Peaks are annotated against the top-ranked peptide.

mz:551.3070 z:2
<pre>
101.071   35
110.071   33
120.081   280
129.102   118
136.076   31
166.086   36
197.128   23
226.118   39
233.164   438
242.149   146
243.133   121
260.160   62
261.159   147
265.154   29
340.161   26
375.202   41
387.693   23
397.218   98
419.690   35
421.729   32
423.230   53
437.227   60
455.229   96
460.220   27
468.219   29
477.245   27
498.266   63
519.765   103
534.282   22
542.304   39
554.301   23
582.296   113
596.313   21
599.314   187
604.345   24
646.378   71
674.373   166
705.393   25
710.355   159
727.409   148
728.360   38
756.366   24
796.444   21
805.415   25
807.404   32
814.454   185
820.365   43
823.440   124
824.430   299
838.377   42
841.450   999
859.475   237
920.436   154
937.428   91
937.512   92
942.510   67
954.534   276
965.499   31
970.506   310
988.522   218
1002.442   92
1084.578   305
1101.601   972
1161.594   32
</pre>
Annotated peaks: 260.160 = y2 | 397.218 = y3 | 498.266 = y4 | 599.314 = y5 | 727.409 = y6 | 841.450 = y7 | 954.534 = y8 | 261.159 = b2 | 375.202 = b3 | 604.345 = b5 | 705.393 = b6 | 421.729 = b7^2+ | 970.506 = b8 | 242.149 = y2-H2O | 243.133 = y2-NH3 | 823.440 = y7-H2O | 937.512 = y8-NH3 | 477.245 = b8-NH3^2+ | 233.164 = a2 | 942.510 = a8 | 542.304 = precursor-H2O^2+ | 1101.601 = precursor | 340.161 = internal TTH | 468.219 = internal TTHQ | 101.071 = imm. Q | 110.071 = imm. H | 120.081 = imm. F
Likeliest peptide: FLNKTTHQL
Confidence in the match: 0.99
Chemical formula: C50H80N14O14
Theoretical neutral mass: 1100.5978 Da
Source protein: Trafficking protein particle complex subunit 11 (TRAPPC11, Q7Z392)
Residues: 213-221
Measured neutral mass: 1100.599 Da

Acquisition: Sample conditions: organism: Homo sapiens infected with Mycobacterium bovis BCG; strain: THP-1; material: macrophage-like cells (PMA-differentiated); treatment: infection with BCG-GFP; extract: HLA class I-bound peptides (W6/32 immunoprecipitation); fraction: pooled even HPLC fractions. Which protease was used? None; the peptides were measured undigested. Instrument | Orbitrap Fusion Lumos.